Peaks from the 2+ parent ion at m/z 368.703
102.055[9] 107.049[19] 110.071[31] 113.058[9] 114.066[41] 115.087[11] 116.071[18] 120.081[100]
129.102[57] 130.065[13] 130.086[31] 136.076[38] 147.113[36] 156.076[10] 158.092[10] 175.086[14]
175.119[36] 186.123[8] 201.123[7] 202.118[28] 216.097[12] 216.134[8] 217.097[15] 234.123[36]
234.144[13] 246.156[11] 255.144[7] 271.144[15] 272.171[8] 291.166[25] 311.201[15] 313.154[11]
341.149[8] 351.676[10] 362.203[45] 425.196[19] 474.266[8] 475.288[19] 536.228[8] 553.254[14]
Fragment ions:
- y1, 147.113
- y2, 234.144
- y3, 291.166
- y4, 362.203
- y5, 475.288
- y1-H2O, 129.102
- y1-NH3, 130.086
- y2-H2O, 216.134
- a2, 234.123
- int AGS, 216.097
- imm. F, 120.081
Ranked matches:
1. NFLAGSK: 0.98
Matched intensity: 46%
Backbone bonds with an ion: 5 of 6

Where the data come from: Protein cleavage by trypsin.